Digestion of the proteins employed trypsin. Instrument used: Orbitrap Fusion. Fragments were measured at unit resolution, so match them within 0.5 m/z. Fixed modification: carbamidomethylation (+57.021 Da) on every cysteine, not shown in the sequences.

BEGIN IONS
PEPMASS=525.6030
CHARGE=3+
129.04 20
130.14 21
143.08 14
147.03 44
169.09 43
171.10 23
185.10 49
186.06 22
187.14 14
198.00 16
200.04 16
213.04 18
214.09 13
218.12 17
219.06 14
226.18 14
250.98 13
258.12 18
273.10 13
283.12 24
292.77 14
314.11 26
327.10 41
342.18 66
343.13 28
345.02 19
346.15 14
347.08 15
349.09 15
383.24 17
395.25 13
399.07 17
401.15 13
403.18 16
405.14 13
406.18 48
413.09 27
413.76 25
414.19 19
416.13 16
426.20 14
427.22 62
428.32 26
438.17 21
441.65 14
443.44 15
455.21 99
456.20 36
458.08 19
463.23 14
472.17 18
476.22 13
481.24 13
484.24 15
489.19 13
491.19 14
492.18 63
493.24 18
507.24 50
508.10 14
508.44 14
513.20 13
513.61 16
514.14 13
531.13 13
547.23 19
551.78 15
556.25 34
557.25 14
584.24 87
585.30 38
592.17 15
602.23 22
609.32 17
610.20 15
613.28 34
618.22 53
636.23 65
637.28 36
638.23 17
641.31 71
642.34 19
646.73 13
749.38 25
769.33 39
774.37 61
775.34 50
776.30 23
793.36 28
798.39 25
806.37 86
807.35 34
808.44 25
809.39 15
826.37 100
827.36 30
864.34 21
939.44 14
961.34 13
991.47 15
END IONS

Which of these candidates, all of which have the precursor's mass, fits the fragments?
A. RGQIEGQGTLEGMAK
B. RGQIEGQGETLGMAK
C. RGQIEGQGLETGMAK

C - RGQIEGQGLETGMAK.

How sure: high
What each peak is: a1 or y1-H2O at 129.04, y1 at 147.03, y2 at 218.12, b5²⁺ at 292.77, a3 at 314.11, b3 at 342.18, y3 at 349.09, y4 at 406.18, b8²⁺ at 413.76, b4-NH3 at 438.17, b4 at 455.21, b4 M+1 at 456.20, y5-H2O at 489.19, y5 at 507.24, y5 M+1 at 508.10, b5 at 584.24, y6 at 636.23, b6 at 641.31, b6 M+1 at 642.34, y7 at 749.38, b7 at 769.33, y8 at 806.37, y8 M+1 at 807.35, b8 at 826.37, b8 M+1 at 827.36, b9 at 939.44, y10 at 991.47